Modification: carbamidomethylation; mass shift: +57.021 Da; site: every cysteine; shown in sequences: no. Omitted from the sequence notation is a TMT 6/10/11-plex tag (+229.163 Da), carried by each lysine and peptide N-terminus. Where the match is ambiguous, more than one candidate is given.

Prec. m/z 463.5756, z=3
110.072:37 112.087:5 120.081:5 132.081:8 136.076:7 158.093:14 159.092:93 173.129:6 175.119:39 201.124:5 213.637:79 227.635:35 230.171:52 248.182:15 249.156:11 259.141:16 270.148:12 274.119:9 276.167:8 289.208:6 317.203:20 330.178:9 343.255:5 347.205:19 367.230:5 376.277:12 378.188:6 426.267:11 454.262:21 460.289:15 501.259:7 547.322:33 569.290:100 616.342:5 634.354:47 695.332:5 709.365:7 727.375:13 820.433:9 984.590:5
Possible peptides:
#1 SHDWSSLATR (99%)
Modified residues: only the fixed ones
Chemical formula: C57[13C]4H94N17[15N]O19
Share of listed intensity explained: 76%
Backbone bonds with an ion: 9 of 9
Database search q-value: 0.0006
Protein match: Cullin-7 (CUL7, Q14999)
Residues the ladder does not order: none
Peaks accounted for:
110.072 37 H immonium
112.087 5 R-NH3 immonium
120.081 5 unassigned
132.081 8 unassigned
136.076 7 unassigned
158.093 14 y1-NH3+
159.092 93 W immonium
173.129 6 internal SL-CO
175.119 39 y1+
201.124 5 internal SL
213.637 79 unassigned
227.635 35 b2++
230.171 52 cleaved tag
248.182 15 unassigned
249.156 11 unassigned
259.141 16 y2-NH3+
270.148 12 unassigned
274.119 9 internal WS
276.167 8 y2+
289.208 6 a1+
317.203 20 b1+
330.178 9 y3-NH3+
343.255 5 unassigned
347.205 19 y3+
367.230 5 unassigned
376.277 12 unassigned
378.188 6 b4++
426.267 11 a2+
454.262 21 b2+
460.289 15 y4+
501.259 7 unassigned
547.322 33 y5+
569.290 100 b3+
616.342 5 y6-H2O+
634.354 47 y6+
695.332 5 unassigned
709.365 7 unassigned
727.375 13 unassigned
820.433 9 y7+
984.590 5 unassigned

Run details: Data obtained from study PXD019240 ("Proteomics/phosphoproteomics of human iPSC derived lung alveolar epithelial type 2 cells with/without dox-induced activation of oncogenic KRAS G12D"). Sample origin: Homo sapiens. Recorded for this sample: strain: iPSC line with NKX2-1 GFP and SFTPC tdTomato reporters; material: iPSC-derived alveolar epithelial type 2 cells; genotype: doxycycline-inducible KRAS G12D in AAVS1; extract: whole proteome; tmt mix: doxycycline vs vehicle. The sample was digested using trypsin. Measured on Q Exactive HF-X. Multiply charged fragments may be listed at their singly charged m/z, since the data were charge-deconvoluted.